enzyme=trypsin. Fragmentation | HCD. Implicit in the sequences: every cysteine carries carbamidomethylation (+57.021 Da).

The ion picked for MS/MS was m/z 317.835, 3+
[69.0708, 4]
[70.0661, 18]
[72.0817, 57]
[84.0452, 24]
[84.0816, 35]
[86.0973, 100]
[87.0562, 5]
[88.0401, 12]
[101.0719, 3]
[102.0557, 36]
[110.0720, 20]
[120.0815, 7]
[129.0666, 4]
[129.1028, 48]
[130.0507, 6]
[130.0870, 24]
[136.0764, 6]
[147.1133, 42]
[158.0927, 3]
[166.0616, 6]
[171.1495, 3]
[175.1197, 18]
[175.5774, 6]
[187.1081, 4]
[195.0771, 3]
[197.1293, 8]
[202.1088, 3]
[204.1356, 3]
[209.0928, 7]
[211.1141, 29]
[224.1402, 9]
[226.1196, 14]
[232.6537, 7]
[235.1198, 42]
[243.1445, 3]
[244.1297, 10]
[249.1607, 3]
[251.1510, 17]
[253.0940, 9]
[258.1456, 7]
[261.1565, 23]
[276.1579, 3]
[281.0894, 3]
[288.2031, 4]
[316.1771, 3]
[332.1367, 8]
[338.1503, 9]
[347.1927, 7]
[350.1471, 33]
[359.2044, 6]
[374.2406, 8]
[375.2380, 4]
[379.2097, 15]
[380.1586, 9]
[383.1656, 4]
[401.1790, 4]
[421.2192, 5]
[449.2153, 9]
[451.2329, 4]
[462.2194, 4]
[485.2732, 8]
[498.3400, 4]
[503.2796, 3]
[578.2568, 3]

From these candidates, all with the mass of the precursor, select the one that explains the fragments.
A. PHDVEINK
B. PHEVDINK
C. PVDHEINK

Option A.

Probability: 99%
Peak assignments: imm L/I (86.0973) | imm V (72.0817) | y1-H2O (129.1028) | y1 (147.1133) | b2 (235.1198) | imm E (102.0557) | imm K-NH3 (84.0816) | b3 (350.1471) | imm E-H2O (84.0452) | y1-NH3 (130.0870) | y2 (261.1565) | imm H (110.0720) | imm P (70.0661) | imm D (88.0401) | y2-NH3 (244.1297) | internal-HD (253.0940) | b4 (449.2153) | y4-H2O (485.2732) | y3 (374.2406) | b3-H2O (332.1367) | b3++ (175.5774) | imm N (87.0562) | a4 (421.2192) | y2-H2O (243.1445) | b5 (578.2568) | y4 (503.2796)